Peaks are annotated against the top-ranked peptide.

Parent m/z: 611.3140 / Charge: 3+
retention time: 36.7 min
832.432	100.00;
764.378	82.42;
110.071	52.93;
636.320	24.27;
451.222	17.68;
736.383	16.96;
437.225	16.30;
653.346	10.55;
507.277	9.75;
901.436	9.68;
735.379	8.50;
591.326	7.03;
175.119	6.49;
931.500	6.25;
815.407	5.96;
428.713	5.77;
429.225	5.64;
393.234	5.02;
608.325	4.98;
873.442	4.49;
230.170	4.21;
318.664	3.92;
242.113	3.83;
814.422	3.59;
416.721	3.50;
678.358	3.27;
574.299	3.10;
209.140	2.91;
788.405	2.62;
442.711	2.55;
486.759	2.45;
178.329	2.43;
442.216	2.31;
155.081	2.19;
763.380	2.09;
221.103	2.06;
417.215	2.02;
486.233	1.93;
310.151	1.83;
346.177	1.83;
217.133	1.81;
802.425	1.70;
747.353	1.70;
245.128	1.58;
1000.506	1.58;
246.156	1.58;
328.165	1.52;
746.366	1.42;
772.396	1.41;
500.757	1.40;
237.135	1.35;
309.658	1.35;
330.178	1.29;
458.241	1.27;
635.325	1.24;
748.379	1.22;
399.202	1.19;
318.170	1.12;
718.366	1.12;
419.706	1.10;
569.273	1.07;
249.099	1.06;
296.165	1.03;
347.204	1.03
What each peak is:
imm(H): 110.07
internal-PG: 155.08
y1+: 175.12
internal-HV-CO: 209.14
internal-PF-CO: 217.13
whole tag: 230.17
internal-HV: 237.14
internal-PGS: 242.11
internal-PF: 245.13
y2+: 246.16
y5++: 296.17
internal-PFT-H2O: 328.17
y3-NH3+: 330.18
internal-PFT: 346.18
y3+: 347.20
b1+: 393.23
y8++: 416.72
internal-PFTA: 417.22
b5-H2O++: 442.22
b5-NH3++: 442.71
b5++: 451.22
internal-PGSPF: 486.23
b6++: 500.76
b2+: 507.28
y5-NH3+: 574.30
y5+: 591.33
a3+: 608.33
b3+: 636.32
y6+: 678.36
y7+: 735.38
a4+: 736.38
b4-H2O+: 746.37
b4-NH3+: 747.35
b4+: 764.38
y8-H2O+: 814.42
y8-NH3+: 815.41
y8+: 832.43
a5+: 873.44
b5+: 901.44
y9+: 931.50
b6+: 1000.51
Possible identities:
1) [+229.1629]-YNEQHVPGSPFTAR [confident, 99%]
Modifications: a TMT 6/10/11-plex tag on the N-terminus | Chemical formula: C79[13C]4H123N22[15N]O24 | Calculated monoisotopic mass: 1830.9216 Da | Precursor mass error: -0.8 ppm | Bond coverage: 12 of 13 | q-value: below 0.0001 | Protein: Filamin-A (FLNA, P21333) | Position in protein: 1938-1951 | Organism: Homo sapiens | Observed mass: 1830.920 Da | Order not fixed by the main ion series: P10-F11

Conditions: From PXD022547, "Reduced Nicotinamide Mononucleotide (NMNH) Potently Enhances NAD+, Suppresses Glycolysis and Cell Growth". Sample species: Homo sapiens. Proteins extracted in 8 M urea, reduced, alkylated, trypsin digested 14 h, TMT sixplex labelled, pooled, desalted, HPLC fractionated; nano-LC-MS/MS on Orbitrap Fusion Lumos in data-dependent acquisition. Sample conditions: material: cultured cells. Protein cleavage by trypsin. Acquisition: HCD on Orbitrap Fusion Lumos.